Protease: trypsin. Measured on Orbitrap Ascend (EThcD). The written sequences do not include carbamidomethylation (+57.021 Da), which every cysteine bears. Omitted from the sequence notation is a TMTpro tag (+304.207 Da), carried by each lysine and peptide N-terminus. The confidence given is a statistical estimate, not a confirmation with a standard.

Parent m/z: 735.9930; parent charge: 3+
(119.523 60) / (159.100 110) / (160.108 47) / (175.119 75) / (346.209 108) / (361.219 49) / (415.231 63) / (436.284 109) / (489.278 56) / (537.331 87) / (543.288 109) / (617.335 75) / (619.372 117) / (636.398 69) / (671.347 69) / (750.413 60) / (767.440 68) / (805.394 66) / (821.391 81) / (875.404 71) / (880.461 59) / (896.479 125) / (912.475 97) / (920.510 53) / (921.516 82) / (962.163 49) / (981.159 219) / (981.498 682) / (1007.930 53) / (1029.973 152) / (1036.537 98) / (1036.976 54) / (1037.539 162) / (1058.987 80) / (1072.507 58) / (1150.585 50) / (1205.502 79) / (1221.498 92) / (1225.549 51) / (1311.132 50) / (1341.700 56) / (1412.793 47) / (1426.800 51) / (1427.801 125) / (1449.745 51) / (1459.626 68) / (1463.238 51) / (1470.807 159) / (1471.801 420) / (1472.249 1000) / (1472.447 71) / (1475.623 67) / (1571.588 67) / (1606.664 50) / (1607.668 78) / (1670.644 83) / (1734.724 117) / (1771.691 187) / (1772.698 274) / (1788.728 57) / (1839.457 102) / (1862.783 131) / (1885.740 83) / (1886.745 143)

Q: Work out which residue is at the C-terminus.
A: R, that is, arginine.

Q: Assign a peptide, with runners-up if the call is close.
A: NTVMECDACGM(+15.99)QQSVR [99%]

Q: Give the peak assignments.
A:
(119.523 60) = unassigned / (159.100 110) = z1 / (160.108 47) = unassigned / (175.119 75) = y1 / (346.209 108) = z3+H / (361.219 49) = y3 / (415.231 63) = unassigned / (436.284 109) = c1 / (489.278 56) = y4 / (537.331 87) = c2 / (543.288 109) = unassigned / (617.335 75) = y5 / (619.372 117) = b3 / (636.398 69) = c3 / (671.347 69) = unassigned / (750.413 60) = b4 / (767.440 68) = c4 / (805.394 66) = unassigned / (821.391 81) = y7 / (875.404 71) = unassigned / (880.461 59) = unassigned / (896.479 125) = c5 / (912.475 97) = unassigned / (920.510 53) = unassigned / (921.516 82) = unassigned / (962.163 49) = unassigned / (981.159 219) = unassigned / (981.498 682) = unassigned / (1007.930 53) = unassigned / (1029.973 152) = unassigned / (1036.537 98) = unassigned / (1036.976 54) = unassigned / (1037.539 162) = unassigned / (1058.987 80) = unassigned / (1072.507 58) = unassigned / (1150.585 50) = unassigned / (1205.502 79) = unassigned / (1221.498 92) = unassigned / (1225.549 51) = b8 / (1311.132 50) = unassigned / (1341.700 56) = unassigned / (1412.793 47) = unassigned / (1426.800 51) = unassigned / (1427.801 125) = unassigned / (1449.745 51) = unassigned / (1459.626 68) = c10 / (1463.238 51) = unassigned / (1470.807 159) = unassigned / (1471.801 420) = unassigned / (1472.249 1000) = unassigned / (1472.447 71) = unassigned / (1475.623 67) = unassigned / (1571.588 67) = z13 / (1606.664 50) = c11 / (1607.668 78) = c11 M+1 / (1670.644 83) = z14 / (1734.724 117) = c12 / (1771.691 187) = z15 / (1772.698 274) = z15+H / (1788.728 57) = unassigned / (1839.457 102) = unassigned / (1862.783 131) = c13 / (1885.740 83) = unassigned / (1886.745 143) = unassigned

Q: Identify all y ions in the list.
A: y1, y3, y4, y5 and y7.

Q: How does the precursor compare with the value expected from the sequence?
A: Compared with the calculated m/z (735.9942), the error amounts to -1.6 ppm.

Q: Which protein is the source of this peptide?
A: Cartilage oligomeric matrix protein (COMP, P49747), residues 64 to 79.

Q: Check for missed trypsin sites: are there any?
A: Zero missed sites.